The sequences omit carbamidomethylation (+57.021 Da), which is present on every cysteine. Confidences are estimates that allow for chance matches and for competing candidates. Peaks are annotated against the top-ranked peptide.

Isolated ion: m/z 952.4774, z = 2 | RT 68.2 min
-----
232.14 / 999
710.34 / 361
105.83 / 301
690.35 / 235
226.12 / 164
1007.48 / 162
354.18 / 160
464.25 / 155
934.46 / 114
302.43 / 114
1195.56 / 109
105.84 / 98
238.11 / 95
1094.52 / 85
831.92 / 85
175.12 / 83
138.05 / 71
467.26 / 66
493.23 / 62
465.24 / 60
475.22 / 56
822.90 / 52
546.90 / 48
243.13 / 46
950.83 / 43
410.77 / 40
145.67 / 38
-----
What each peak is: 464.25: y4; 690.35: y6 +PE; 1007.48: y9 +PGY; 1094.52: y10 +S; 1195.56: y11 +T; 243.13: b2 +EL; 710.34: y13-NH3++; 822.90: y15-NH3++; 354.18: internal PQQ; 467.26: internal LPQQ
Call: ELPQQLTSPGYPEPYGK [fairly high]
Formula: C87H130N20O28
Calculated monoisotopic mass: 1902.9363 Da
Precursor error: +2.0 ppm
Cleavages seen: 6 of 16
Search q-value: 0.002
Protein: Complement C1r subcomponent-like protein (C1RL, Q9NZP8)
Position in protein: 47-63
Species: Homo sapiens
Observed mass: 1902.940 Da
Specificity: one end was not made by the enzyme

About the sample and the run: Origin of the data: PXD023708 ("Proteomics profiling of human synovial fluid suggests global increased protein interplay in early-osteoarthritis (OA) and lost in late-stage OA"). Sample from Homo sapiens. Sample conditions: material: synovial fluid; clinical group: knee osteoarthritis. The digesting enzyme was trypsin. Spectra were recorded on Q Exactive HF-X using HCD fragmentation.